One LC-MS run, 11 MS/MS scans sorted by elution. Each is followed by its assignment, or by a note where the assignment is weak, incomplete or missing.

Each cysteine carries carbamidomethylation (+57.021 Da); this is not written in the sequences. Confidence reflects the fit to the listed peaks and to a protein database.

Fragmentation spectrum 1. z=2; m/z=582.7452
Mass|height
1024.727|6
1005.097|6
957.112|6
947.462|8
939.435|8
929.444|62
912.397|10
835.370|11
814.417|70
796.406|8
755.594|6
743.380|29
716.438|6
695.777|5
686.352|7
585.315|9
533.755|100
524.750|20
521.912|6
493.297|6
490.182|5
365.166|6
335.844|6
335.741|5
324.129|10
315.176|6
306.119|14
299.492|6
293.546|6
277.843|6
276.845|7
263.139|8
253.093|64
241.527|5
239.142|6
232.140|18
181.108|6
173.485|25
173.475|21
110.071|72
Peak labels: imm. H 110.071 | y2 232.140 | b2 253.093 | b3-H2O 306.119 | y3-H3PO4 315.176 | b3 324.129 | parent-H3PO4(2+) 533.755 | y6-H3PO4 585.315 | y7-H3PO4 686.352 | y8-H3PO4 743.380 | y9-H3PO4 814.417 | b9-H3PO4 835.370 | y9 912.397 | y10-H3PO4 929.444
Ranking:
- HDAGTAQAT[Phospho]GR	95%
Chemical formula: C42H70N17O20P
Organism: Alicyclobacillus acidoterrestris
Order not fixed by the main ion series: H1-D2, G4-T9, G10-R11

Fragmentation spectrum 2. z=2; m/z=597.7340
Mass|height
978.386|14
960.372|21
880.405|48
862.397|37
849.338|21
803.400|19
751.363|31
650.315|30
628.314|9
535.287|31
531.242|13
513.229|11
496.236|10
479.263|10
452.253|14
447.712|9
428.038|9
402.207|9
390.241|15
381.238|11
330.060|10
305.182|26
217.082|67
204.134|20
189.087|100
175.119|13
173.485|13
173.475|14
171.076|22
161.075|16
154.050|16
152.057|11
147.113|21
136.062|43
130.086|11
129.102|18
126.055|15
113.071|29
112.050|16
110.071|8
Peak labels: y1-H2O 129.102 | y1-NH3 130.086 | y1 147.113 | a2 189.087 | y2 204.134 | b2 217.082 | y3 305.182 | y4 452.253 | y5-H3PO4 535.287 | y6-H3PO4 650.315 | y7-H3PO4 751.363 | y7 849.338 | y8-H3PO4 880.405 | y8-H2O 960.372 | y8 978.386
Ranking:
- SEETDT[Phospho]FTGK	98%
Chemical formula: C46H72N11O24P
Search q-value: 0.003
Organism: Alicyclobacillus acidoterrestris
Order not fixed by the main ion series: S1-E2, T4-T6

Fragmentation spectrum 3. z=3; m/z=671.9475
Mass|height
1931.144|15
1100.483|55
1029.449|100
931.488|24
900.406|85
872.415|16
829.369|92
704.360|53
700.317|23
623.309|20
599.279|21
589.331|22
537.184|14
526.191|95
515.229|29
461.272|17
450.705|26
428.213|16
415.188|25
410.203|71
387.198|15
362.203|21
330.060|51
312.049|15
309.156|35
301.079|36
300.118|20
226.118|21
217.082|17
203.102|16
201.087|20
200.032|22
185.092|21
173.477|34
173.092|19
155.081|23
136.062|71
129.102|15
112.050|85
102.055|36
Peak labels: y1-H3PO4 102.055 | int(PG) 155.081 | int(AT) 173.092 | y1 200.032 | int(EA) 201.087 | a2 203.102 | int(DT) 217.082 | int(APG) 226.118 | y2 301.079 | b3 387.198 | b7(2+) 415.188 | y5-H3PO4 428.213 | b8(2+) 450.705 | b9(2+) 515.229 | y5 526.191 | b5 599.279 | b7 829.369 | a8 872.415 | b8 900.406 | b9 1029.449 | b10 1100.483
Ranking:
- TERPDTEAEATDTAPGATT[Phospho]	75%
- TERPDTEAEATDTAPGAT[Phospho]T	20%
The peaks do not settle the modification site.
Organism: Alicyclobacillus acidoterrestris

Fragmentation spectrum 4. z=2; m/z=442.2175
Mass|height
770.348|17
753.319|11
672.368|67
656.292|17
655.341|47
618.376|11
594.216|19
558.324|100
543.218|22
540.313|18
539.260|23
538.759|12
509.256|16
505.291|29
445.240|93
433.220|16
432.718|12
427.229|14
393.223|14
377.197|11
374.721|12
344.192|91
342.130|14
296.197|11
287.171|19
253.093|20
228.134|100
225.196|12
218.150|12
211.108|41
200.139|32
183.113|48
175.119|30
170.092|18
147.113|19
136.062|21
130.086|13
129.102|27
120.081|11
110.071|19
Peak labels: y1-H2O 129.102 | y1-NH3 130.086 | y1 147.113 | a2 200.139 | b2-NH3 211.108 | y2 218.150 | b2 228.134 | y3-H3PO4 287.171 | y4-H3PO4 344.192 | y5-H3PO4 445.240 | y5 543.218 | y6-H3PO4 558.324 | y7-H3PO4 672.368 | y7-NH3 753.319 | y7 770.348
Ranking:
- LNLTGS[Phospho]AK	98%
Chemical formula: C34H63N10O15P
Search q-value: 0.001
Organism: Alicyclobacillus acidoterrestris
Order not fixed by the main ion series: T4-S6

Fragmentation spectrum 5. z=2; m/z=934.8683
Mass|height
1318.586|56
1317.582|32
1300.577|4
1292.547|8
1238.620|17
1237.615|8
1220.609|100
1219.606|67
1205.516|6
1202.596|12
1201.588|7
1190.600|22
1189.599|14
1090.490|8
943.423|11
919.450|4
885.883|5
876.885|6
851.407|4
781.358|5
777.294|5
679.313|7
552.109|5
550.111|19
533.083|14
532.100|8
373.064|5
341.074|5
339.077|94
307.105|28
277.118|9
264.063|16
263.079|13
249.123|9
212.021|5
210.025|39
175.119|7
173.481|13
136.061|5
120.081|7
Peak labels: imm. F 120.081 | y1 175.119 | a2 249.123 | b2 277.118 | parent-H3PO4(2+) 885.883 | y9-H3PO4 943.423 | y10-H3PO4 1090.490 | y11-H3PO4 1205.516 | y12-H3PO4 1292.547
Ranking:
- FETTSDFSTGS[Phospho]SHETR	25%
- FETTSDFSTGSS[Phospho]HETR	20%
- FETTSDFSTGSSHET[Phospho]R	20%
- FETTSDFST[Phospho]GSSHETR	15%
The peaks do not settle the modification site.

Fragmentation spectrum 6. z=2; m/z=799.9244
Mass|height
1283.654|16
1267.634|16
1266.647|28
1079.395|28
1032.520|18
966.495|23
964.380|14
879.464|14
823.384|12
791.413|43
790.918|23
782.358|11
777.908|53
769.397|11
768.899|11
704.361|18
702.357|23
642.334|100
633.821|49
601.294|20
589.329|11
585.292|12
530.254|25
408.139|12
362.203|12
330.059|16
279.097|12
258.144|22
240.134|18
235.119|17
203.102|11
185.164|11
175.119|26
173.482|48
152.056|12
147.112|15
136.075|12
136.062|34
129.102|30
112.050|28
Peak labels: y1 175.119 | b2 203.102 | int(SLG-H2O) 240.134 | int(SLG) 258.144 | y11-NH3(2+) 585.292 | y12-NH3(2+) 633.821 | y12(2+) 642.334 | parent-H2O(2+) 790.918 | parent-NH3(2+) 791.413 | b8 879.464 | y10-NH3 1032.520 | y12 1283.654
Ranking:
- TTIPHESLGRFGAGR	90%
Chemical formula: C69H111N23O21
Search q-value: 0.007
Organism: Alicyclobacillus acidoterrestris
Order not fixed by the main ion series: P4-L8, G9-G14

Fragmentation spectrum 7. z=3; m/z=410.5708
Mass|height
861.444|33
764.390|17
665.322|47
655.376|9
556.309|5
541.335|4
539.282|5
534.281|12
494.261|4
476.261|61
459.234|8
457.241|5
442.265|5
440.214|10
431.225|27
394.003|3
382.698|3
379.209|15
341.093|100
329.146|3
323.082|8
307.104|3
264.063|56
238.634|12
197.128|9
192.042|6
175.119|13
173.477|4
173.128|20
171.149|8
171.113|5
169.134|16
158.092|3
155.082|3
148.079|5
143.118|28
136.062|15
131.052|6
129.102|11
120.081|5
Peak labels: imm. F 120.081 | y1-NH3 158.092 | a2 171.149 | y1 175.119 | y4(2+) 238.634 | int(DVN) 329.146 | y3 379.209 | b4 442.265 | int(KDVN) 457.241 | y4-NH3 459.234 | y4 476.261 | b5 541.335 | b6 655.376
Ranking:
- VVKDVNVPGFR	99%
Chemical formula: C56H92N16O15
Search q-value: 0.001
Organism: Alicyclobacillus acidoterrestris
Order not fixed by the main ion series: V1-D4, G9-F10

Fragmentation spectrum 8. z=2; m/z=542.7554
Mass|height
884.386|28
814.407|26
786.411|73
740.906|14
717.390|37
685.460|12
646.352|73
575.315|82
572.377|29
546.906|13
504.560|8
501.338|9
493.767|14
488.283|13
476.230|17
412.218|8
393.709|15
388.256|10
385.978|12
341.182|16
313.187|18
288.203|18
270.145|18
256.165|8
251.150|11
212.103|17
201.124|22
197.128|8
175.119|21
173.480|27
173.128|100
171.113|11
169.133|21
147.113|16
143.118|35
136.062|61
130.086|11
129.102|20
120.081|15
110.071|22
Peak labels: a2 173.128 | y1 175.119 | b2 201.124 | b3-H3PO4 270.145 | y2 288.203 | b4-H3PO4 341.182 | y8-H3PO4(2+) 393.709 | b5-H3PO4 412.218 | y4 488.283 | parent-H3PO4(2+) 493.767 | y5 575.315 | y6 646.352 | y7 717.390 | y8-H3PO4 786.411 | y8 884.386
Ranking:
- SLS[Phospho]AASAELR	99%
Chemical formula: C41H74N13O19P
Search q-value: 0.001
Organism: Alicyclobacillus acidoterrestris
Order not fixed by the main ion series: S1-L2, A7-E8

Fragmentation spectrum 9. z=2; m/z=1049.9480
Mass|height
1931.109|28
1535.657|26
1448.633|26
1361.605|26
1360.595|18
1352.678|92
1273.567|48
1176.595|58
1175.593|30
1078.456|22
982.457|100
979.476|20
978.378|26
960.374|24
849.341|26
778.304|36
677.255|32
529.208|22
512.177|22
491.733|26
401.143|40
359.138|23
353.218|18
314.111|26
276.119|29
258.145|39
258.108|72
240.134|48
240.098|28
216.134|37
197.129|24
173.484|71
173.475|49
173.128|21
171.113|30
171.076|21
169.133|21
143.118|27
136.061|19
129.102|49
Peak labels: b2-H2O 171.076 | y2-H3PO4 216.134 | b3-H2O 258.108 | b3 276.119 | y2 314.111 | y3 401.143 | y4-H2O 512.177 | y5 677.255 | y6 778.304 | y7 849.341 | y8-H2O 960.374 | y8 978.378 | y9-H3PO4 979.476 | y11-H3PO4 1175.593 | y11 1273.567 | y12 1360.595 | y12 M+1 1361.605
Ranking:
- TSSMSASSSPVVEATFESKS[Phospho]	98%
Chemical formula: C83H136N21O38PS
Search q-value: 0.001
Organism: Alicyclobacillus acidoterrestris
Order not fixed by the main ion series: T1-S3, M4-S8, P10-V12, F16-E17, K19-S20

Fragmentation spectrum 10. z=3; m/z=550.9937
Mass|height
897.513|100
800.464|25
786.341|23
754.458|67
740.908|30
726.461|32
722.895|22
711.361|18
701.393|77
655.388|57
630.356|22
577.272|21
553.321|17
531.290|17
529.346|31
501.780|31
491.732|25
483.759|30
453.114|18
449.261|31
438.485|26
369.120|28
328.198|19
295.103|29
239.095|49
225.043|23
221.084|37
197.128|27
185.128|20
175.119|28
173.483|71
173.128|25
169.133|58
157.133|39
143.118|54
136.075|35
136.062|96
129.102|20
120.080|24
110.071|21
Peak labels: y1 175.119 | b6(2+) 328.198 | y9(2+) 449.261 | y5 529.346 | b6 655.388 | y7 701.393 | a7 726.461 | b7 754.458 | y8 800.464 | y9 897.513
Ranking:
- TGRLVQVPVGDALLGR	90%
Chemical formula: C72H127N23O21
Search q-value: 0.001
Organism: Alicyclobacillus acidoterrestris
Order not fixed by the main ion series: T1-Q6, G10-D11, A12-G15

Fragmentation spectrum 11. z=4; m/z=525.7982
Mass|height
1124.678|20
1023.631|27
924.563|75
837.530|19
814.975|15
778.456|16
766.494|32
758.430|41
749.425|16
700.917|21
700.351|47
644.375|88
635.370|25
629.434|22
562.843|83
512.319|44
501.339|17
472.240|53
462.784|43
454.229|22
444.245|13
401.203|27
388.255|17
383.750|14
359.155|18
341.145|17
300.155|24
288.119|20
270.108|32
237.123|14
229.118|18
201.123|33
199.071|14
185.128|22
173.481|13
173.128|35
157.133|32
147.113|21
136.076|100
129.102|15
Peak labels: y1-H2O 129.102 | imm. Y 136.076 | y1 147.113 | a2 157.133 | int(TV-CO) 173.128 | b2 185.128 | int(TV) 201.123 | int(ID) 229.118 | int(ADT-H2O) 270.108 | int(ADT) 288.119 | b3 300.155 | int(ADTA) 359.155 | y7(2+) 383.750 | y4 388.255 | b4 401.203 | a5 444.245 | b5-H2O 454.229 | y9(2+) 462.784 | b5 472.240 | y5 501.339 | y10(2+) 512.319 | y11(2+) 562.843 | y6 629.434 | y12-H2O(2+) 635.370 | y12(2+) 644.375 | b7 700.351 | y13(2+) 700.917 | y14-H2O(2+) 749.425 | y14(2+) 758.430 | y7 766.494 | y15(2+) 814.975 | y8 837.530 | y9 924.563 | y10 1023.631 | y11 1124.678
Ranking:
- LADTAIDLYTVSAHKIGALK	99%
Chemical formula: C95H158N24O29
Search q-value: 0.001
Organism: Alicyclobacillus acidoterrestris
Order not fixed by the main ion series: L1-A2, G17-L19

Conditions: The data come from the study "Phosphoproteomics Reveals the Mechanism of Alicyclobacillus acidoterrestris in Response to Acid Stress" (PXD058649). Origin (species): Alicyclobacillus acidoterrestris. Recorded for this sample: material: cells; medium: AAM medium. The proteins had been digested by trypsin. The fragmentation method was HCD, and the measurements were made on Q Exactive HF.